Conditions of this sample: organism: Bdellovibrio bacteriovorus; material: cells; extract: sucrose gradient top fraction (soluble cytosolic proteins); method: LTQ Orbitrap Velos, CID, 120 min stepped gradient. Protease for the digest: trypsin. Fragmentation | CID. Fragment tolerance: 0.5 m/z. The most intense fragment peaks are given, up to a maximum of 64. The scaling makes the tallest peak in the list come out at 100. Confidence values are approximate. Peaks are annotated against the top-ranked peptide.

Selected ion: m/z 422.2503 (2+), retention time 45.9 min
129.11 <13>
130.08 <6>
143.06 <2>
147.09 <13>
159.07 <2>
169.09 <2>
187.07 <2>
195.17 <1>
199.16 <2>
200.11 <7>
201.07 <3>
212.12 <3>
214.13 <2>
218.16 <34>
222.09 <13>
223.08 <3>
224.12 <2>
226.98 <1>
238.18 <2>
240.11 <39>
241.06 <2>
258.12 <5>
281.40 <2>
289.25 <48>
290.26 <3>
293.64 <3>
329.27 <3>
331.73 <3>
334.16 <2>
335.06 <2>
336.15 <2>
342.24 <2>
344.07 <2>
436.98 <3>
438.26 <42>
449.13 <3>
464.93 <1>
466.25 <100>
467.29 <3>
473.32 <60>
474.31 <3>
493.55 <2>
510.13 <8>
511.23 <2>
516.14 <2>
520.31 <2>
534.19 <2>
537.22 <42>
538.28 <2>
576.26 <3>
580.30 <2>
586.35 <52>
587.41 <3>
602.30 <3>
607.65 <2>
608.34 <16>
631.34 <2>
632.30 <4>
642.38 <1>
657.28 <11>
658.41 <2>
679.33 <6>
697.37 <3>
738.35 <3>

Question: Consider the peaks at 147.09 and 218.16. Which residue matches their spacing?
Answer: Here the gap is 71.07, a match for alanine (A) with its residue mass of 71.04.

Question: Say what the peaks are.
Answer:
147.09 y1 +K
218.16 y2 +A
289.25 y3 +A
473.32 y5 +IA
586.35 y6 +L
258.12 b2 +EQ
697.37 b7
129.11 y1-H2O
200.11 y2-H2O
342.24 y4-H2O
240.11 b2-H2O
466.25 b4-H2O
537.22 b5-H2O
608.34 b6-H2O
679.33 b7-H2O
474.31 y5 isotope
587.41 y6 isotope

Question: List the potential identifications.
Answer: EQLIAAAK
Confidence: 98%

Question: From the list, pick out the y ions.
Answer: y1, y2, y3, y5 and y6.